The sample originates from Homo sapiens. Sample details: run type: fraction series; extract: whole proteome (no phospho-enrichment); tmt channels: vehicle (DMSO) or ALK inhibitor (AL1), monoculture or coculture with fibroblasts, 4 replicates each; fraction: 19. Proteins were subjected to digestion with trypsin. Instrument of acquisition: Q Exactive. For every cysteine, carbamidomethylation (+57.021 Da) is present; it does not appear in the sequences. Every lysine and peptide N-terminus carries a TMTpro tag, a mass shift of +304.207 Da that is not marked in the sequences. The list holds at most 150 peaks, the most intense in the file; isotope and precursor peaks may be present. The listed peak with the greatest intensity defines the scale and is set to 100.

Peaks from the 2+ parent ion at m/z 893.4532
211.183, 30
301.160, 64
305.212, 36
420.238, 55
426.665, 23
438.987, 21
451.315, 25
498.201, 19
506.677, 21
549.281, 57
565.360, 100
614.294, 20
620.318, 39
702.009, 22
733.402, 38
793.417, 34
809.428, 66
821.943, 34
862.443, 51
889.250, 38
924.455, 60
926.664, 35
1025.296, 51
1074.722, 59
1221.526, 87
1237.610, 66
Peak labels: 451.315 = y_1; 565.360 = y_2; 809.428 = y_4; 924.455 = y_5; 1237.610 = y_8; 420.238 = b_1; 549.281 = b_2; 620.318 = b_3; 733.402 = b_4; 862.443 = b_5; 305.212 = tag ion
Top candidate: DEALEDEDNK
Certainty: 0.99
Molecular formula: C62[13C]14H122N14[15N]4O30 | Calculated mass: 1784.8925 Da | Precursor error: -0.4 ppm | Intensity explained: 51% | Protein match: Eukaryotic translation initiation factor 2 subunit 2 (EIF2S2, P20042) | Residues: 143-152 | Species: Homo sapiens | Neutral mass: 1784.892 Da | Residues whose order the peaks leave open: E7-D8